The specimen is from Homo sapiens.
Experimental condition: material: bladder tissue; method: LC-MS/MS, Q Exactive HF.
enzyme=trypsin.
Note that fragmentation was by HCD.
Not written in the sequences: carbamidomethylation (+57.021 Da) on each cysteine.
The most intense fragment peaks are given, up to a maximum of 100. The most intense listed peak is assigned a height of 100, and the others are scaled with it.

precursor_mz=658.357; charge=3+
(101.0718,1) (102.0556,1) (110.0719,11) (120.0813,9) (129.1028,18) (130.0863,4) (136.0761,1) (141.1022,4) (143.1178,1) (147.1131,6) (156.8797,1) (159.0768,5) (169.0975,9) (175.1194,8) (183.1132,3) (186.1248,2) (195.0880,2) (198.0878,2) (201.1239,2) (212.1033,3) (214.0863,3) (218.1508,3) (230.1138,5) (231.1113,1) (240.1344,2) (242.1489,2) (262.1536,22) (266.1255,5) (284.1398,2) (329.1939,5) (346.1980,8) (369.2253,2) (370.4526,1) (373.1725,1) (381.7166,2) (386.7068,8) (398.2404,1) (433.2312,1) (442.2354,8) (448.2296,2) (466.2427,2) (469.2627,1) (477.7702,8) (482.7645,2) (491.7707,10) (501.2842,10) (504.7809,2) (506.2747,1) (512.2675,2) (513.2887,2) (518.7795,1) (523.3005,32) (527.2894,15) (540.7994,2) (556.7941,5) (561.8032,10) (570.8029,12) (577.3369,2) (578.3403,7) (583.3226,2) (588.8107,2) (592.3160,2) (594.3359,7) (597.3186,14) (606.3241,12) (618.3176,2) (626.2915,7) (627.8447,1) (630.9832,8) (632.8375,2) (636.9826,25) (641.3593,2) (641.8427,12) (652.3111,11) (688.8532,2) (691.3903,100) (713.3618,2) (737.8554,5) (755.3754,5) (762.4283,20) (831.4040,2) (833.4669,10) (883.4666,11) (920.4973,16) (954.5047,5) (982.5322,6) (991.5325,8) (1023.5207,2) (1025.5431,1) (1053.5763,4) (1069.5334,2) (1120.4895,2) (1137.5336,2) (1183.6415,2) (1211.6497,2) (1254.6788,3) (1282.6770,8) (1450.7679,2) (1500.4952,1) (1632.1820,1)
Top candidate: KLRPDGSEVASAAPAPGPPR
Confidence in the match: confident
Runners-up: n/a
PTMs: none | Formula: C85H141N27O27 | Matched intensity: 63% | Cleavages seen: 10 of 19 | Protein match: E3 ubiquitin-protein ligase MIB2 (MIB2, Q96AX9) | Taxon: Homo sapiens | Observed mass: 1972.049 Da
Explained peaks: 102.06 is imm E, 141.10 is internal-AP-CO, 159.08 is internal-AS, 169.10 is internal-AP, 175.12 is y1, 212.10 is internal-ASA-H2O, 230.11 is internal-ASA, 240.13 is internal-AAP, 262.15 is y5^2+, 346.20 is y7^2+, 369.23 is y3, 373.17 is internal-GSEV, 381.72 is y8^2+, 433.23 is b8-H2O^2+, 442.24 is b8^2+, 482.76 is b9-H2O^2+, 491.77 is b9^2+, 506.27 is y5-NH3, 518.78 is b10-NH3^2+, 523.30 is y5, 527.29 is b10^2+, 561.80 is b11-H2O^2+, 570.80 is b11^2+, 594.34 is y6, 597.32 is b12-H2O^2+, 606.32 is b12^2+, 632.84 is b13-H2O^2+, 641.84 is b13^2+, 691.39 is y7, 762.43 is y8, 833.47 is y9, 883.47 is b8, 920.50 is y10, 982.53 is b9, 991.53 is y11, 1053.58 is b10, 1183.64 is a12, 1211.65 is b12, 1254.68 is a13, 1282.68 is b13, 1450.77 is b15